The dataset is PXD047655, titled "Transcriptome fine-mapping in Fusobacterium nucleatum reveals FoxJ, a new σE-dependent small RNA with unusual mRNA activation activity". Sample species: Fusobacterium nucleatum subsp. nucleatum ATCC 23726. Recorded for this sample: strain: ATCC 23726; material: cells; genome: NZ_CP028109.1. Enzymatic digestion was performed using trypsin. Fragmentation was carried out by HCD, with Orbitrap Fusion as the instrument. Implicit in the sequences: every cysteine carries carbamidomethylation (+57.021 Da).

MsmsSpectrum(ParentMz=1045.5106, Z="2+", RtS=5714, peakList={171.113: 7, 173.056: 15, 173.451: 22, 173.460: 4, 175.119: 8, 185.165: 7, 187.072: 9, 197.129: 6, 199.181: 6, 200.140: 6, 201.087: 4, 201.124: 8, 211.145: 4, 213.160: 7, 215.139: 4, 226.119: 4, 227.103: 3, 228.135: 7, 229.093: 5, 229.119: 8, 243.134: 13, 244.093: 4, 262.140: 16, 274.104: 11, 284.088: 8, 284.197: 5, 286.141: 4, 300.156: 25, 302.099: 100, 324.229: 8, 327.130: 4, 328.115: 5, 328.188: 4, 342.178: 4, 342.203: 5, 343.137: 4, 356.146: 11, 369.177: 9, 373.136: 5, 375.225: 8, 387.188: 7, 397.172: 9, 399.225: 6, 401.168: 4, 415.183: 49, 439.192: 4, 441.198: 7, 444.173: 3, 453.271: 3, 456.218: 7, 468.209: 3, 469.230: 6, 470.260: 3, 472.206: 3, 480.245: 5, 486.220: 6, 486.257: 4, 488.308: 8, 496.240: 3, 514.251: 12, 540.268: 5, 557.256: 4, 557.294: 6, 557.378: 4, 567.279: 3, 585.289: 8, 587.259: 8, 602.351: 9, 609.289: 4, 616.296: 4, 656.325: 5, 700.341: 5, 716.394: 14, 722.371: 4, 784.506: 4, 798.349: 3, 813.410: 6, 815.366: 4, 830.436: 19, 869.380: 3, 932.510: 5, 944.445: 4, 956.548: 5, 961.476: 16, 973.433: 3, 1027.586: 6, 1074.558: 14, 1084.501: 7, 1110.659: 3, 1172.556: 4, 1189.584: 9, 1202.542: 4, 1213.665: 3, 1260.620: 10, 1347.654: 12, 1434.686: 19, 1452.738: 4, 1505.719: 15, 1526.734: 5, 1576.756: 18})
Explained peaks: y2 +DK 262.140; y3 +I 375.225; y4 +L 488.308; y5 +N 602.351; y6 +N 716.394; y7 +N 830.436; y8 +M 961.476; y9 +L 1074.558; y10 +D 1189.584; y11 +A 1260.620; y12 +S 1347.654; y13 +S 1434.686; y14 +A 1505.719; y15 +A 1576.756; b2 +DG 173.056; b3 +E 302.099; b4 +L 415.183; b5 +V 514.251; b6 +A 585.289; b7 +A 656.325; y7-NH3 813.410; y8-NH3 944.445; y10-NH3 1172.556; b3-H2O 284.088; b4-H2O 397.172; b5-H2O 496.240; b6-H2O 567.279; a3 274.104; a4 387.188; a5 486.257; a6 557.294; int VA 171.113; int LV-CO 185.165; int GE 187.072; int NL-CO 200.140; int DL-CO 201.124; int LV 213.160; int EL-CO 215.139; int NL 228.135; int NN 229.093; int DL 229.119; int EL 243.134; int LVA 284.197; int GEL 300.156; int NNL 342.178; int ELV 342.203; int NNN 343.137; int GELV 399.225; int NNNL 456.218
Candidate peptides:
- DGELVAASSADLMNNNLIDK 99%
Modifications: none | Calculated mass: 2088.9997 Da | Error: +3.3 ppm | Bonds covered: 17 of 19 | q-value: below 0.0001 | Taxon: Fusobacterium nucleatum